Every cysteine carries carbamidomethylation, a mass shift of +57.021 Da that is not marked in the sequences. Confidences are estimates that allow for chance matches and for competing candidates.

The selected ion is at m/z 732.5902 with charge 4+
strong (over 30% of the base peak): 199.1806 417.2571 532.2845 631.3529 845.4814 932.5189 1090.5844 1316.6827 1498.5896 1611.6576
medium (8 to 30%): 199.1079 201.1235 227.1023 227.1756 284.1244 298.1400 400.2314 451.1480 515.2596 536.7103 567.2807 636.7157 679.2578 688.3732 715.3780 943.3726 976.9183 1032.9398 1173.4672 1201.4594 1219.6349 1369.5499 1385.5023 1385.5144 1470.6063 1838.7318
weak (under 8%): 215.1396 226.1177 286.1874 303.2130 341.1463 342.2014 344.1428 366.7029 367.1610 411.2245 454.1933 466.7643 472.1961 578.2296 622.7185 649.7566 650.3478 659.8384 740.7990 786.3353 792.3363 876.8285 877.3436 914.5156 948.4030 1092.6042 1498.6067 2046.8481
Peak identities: y2 +KR = 303.2130; y3 +N = 417.2571; y4 +D = 532.2845; y5 +V = 631.3529; y6(2+) +T = 366.7029; y7 +L = 845.4814; y8 +S = 932.5189; y8(2+) = 466.7643; y10 +GT = 1090.5844; y11 +E = 1219.6349; y12 +P = 1316.6827; b2 +LI = 227.1756; b3 +D = 342.2014; b8 = 943.3726; b10 +EE = 1201.4594; b12 +PA = 1369.5499; b13 +E = 1498.5896; y2-NH3 = 286.1874; y3-NH3 = 400.2314; y4-NH3 = 515.2596; a2 = 199.1806; a10 = 1173.4672; internal-EP-CO = 199.1079; internal-SL = 201.1235; internal-LT = 215.1396; internal-EP = 227.1023; internal-PEG = 284.1244; internal-EPA = 298.1400; internal-PAEL = 411.2245
Candidate: LIDDYGVEEEPAELPEGTSLTVDNKR + a calcium ion in place of two protons (+37.947 Da) (site open) 0.90
Source protein: Transcriptional activator protein Pur-alpha (PURA, Q00577)

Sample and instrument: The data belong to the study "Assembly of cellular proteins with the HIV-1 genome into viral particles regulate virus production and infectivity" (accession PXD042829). The sample was obtained from Homo sapiens. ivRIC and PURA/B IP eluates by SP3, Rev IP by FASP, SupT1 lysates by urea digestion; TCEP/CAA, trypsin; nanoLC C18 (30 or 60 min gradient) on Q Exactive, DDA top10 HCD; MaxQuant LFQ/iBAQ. Recorded for this sample: strain: Jurkat Flp-In T-REx; material: GFP-trap immunoprecipitate from cell lysate. The peptides come from proteins digested with trypsin. Measurements were performed with Q Exactive as the instrument. Fragment peaks have been charge-reduced to 1+ wherever their charge could be determined.